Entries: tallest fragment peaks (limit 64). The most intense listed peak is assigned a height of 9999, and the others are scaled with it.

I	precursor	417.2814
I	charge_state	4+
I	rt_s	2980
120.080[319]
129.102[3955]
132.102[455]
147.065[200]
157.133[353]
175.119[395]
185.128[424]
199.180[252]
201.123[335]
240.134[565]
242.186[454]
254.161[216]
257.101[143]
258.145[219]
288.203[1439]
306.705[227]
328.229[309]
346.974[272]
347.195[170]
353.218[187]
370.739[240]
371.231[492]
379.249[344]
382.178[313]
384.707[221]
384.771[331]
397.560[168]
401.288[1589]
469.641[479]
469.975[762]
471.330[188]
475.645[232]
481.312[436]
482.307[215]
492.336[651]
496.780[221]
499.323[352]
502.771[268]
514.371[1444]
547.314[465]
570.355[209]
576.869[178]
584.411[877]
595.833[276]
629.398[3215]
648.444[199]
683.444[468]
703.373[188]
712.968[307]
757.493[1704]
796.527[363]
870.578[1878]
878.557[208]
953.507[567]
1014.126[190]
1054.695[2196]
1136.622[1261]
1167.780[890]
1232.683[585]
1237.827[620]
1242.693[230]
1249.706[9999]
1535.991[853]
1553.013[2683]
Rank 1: LKEKIALLKDLLLR
Match probability: 99%
Molecular formula: C78H144N20O19; Calculated mass: 1665.0917 Da; Intensity explained: 50%; From protein: Syntaxin-8 (STX8, Q9UNK0); Position in protein: 51-64; Species: Homo sapiens
Fragment assignments: 175.119: y1; 288.203: y2; 401.288: y3; 514.371: y4; 629.398: y5; 757.493: y6; 379.249: y6²⁺; 870.578: y7; 492.336: y8²⁺; 1054.695: y9; 1167.780: y10; 648.444: y11²⁺; 712.968: y12²⁺; 475.645: y12³⁺; 1553.013: y13; 242.186: b2; 371.231: b3; 499.323: b4; 306.705: b5²⁺; 683.444: b6; 796.527: b7; 576.869: b10²⁺; 370.739: y6-NH3²⁺; 1535.991: y13-NH3; 353.218: b3-H2O; 481.312: b4-H2O; 471.330: a4; 157.133: internal IA-CO; 185.128: internal IA; 240.134: internal KE-H2O; 258.145: internal KE

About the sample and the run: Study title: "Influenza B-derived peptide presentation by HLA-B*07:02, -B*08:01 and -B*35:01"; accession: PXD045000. The sample was obtained from Homo sapiens. Sample conditions: strain: C1R.B*07:02; material: B-lymphoblastoid cells; genotype: transfected with HLA-B*07:02; treatment: uninfected; extract: HLA class I peptides immunopurified with W6/32 antibody; fraction: pool 8. The samples were not digested with a protease. Recorded on Q Exactive.